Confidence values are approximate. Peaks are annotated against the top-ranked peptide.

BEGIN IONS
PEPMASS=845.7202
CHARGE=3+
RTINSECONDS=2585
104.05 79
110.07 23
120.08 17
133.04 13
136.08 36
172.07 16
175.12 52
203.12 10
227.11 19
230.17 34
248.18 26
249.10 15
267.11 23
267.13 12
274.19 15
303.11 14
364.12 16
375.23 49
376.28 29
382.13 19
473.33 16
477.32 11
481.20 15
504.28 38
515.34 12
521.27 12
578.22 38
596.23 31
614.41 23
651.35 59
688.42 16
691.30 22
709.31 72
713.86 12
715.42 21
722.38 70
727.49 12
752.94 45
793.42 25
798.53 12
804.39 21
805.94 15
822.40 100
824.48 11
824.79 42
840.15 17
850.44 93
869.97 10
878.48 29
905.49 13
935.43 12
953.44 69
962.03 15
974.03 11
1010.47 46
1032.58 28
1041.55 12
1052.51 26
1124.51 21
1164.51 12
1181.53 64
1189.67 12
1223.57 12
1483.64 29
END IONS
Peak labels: 104.05 immonium M; 110.07 immonium H; 120.08 immonium F; 133.04 immonium C(cam); 172.07 internal GN; 175.12 y1; 249.10 b2-H2O; 267.11 b2; 274.19 y2; 303.11 internal MGN; 364.12 b3-H2O; 375.23 y3; 382.13 b3; 481.20 b4; 504.28 y4; 578.22 b5-H2O; 596.23 b5; 651.35 y5; 691.30 b6-H2O; 709.31 b6; 722.38 y6; 793.42 y7; 804.39 b7-H2O; 822.40 b7; 850.44 y8; 935.43 b8-H2O; 953.44 b8; 1010.47 y9; 1052.51 b9; 1124.51 y10; 1164.51 y11-NH3; 1181.53 y11; 1223.57 b12; 1483.64 y15
Proposed sequence: EHDVDILMVGGGMGNC[+57.0215]GAAFETVR
Probability: 99%
Could also be: -
Mods: carbamidomethylation on C16
Molecular formula: C105H167N31O36S3
Calculated mass: 2534.1352 Da
Precursor error: +1.4 ppm
Bonds covered: 20 of 23
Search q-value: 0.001
Source protein: Adenylyl-sulfate reductase subunit alpha (DQK91_00230, A0A6P1ZPA3)
Protein's organism: Oceanidesulfovibrio marinus
Neutral mass: 2534.139 Da
Residues the ladder does not order: E1-H2

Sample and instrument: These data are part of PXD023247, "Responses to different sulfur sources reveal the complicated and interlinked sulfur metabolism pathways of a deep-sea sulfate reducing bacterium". This one is from Oceanidesulfovibrio marinus. Recorded for this sample: run type: fraction series; strain: CS1; material: cells. The proteins had been digested by trypsin. Instrument = Q Exactive Plus; fragmentation = HCD.